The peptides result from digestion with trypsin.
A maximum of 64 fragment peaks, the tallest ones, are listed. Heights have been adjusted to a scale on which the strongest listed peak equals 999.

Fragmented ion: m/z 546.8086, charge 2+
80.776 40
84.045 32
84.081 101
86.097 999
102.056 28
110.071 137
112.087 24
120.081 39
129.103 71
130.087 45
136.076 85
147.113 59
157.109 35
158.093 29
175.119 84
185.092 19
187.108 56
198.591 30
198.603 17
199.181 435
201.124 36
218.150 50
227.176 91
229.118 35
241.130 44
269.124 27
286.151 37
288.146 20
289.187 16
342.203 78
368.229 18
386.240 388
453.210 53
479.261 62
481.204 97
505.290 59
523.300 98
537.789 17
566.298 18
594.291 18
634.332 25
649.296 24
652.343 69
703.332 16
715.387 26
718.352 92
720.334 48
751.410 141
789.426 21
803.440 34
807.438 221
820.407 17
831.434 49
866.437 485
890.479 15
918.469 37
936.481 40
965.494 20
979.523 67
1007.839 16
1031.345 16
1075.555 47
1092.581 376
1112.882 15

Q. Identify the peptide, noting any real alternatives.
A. LLDVEHPAAK, probability 99%

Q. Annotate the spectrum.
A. 84.045 immonium E-18 | 84.081 immonium K-17 | 86.097 immonium L/I | 102.056 immonium E | 110.071 immonium H | 129.103 y1-18 | 130.087 y1-17 | 147.113 y1 | 199.181 a2 | 201.124 y2-17 | 218.150 y2 | 227.176 b2 | 229.118 int. LD | 289.187 y3 | 342.203 b3 | 368.229 y4-18 | 386.240 y4 | 481.204 int. DVEH | 523.300 y5 | 634.332 y6-18 | 652.343 y6 | 751.410 y7 | 866.437 y8 | 979.523 y9
Another precursor seems to contribute: REPTSFISR [z=2] - 175.119 y1 | 286.151 b2 | 718.352 b6 | 807.438 y7 | 831.434 b7 | 918.469 b8 | 936.481 y8